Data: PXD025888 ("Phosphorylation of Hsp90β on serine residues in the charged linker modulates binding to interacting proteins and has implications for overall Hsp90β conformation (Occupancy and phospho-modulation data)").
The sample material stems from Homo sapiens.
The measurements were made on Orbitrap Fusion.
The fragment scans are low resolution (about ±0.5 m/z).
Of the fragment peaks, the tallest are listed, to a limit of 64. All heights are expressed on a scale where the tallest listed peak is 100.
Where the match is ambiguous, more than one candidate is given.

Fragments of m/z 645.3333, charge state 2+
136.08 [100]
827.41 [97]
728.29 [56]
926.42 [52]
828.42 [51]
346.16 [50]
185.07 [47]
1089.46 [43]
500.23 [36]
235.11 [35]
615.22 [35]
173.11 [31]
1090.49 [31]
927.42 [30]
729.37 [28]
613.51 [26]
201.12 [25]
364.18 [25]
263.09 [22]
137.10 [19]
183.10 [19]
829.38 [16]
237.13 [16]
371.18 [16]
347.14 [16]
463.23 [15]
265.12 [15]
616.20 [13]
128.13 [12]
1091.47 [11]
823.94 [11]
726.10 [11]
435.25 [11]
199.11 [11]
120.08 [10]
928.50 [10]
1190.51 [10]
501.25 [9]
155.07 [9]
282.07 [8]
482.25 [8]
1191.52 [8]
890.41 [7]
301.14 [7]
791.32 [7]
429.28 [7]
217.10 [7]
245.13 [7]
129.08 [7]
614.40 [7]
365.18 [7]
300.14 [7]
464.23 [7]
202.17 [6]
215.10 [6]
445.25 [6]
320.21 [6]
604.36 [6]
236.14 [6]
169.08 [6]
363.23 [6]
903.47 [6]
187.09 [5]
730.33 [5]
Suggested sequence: VTYVVLDEADR[+10.0083]
ID confidence: 99%
Not ruled out: none
PTMs: a heavy SILAC label on R11 | Chemical formula: C50[13C]6H90N10[15N]4O20 | Calculated mass: 1288.6539 Da | Bond coverage: 10 of 10 | From protein: Probable ATP-dependent RNA helicase DDX46 (DDX46, Q7L014) | Protein positions: 523-533 | Species: Homo sapiens | Precursor neutral mass: 1288.652 Da | Residues the ladder does not order: none
Peak labels: 136.08 imm Y, 173.11 a2, 183.10 b2-H2O, 185.07 y1, 201.12 b2, 282.07 y2-H2O, 300.14 y2, 346.16 b3-H2O, 364.18 b3, 365.18 b3 13C, 371.18 y3, 435.25 a4, 445.25 b4-H2O, 463.23 b4, 464.23 b4 13C, 482.25 y4-H2O, 500.23 y4, 501.25 y4 13C, 615.22 y5, 616.20 y5 13C, 728.29 y6, 729.37 y6 13C, 827.41 y7, 828.42 y7 13C, 926.42 y8, 927.42 y8 13C, 1089.46 y9, 1090.49 y9 13C, 1190.51 y10, 1191.52 y10 13C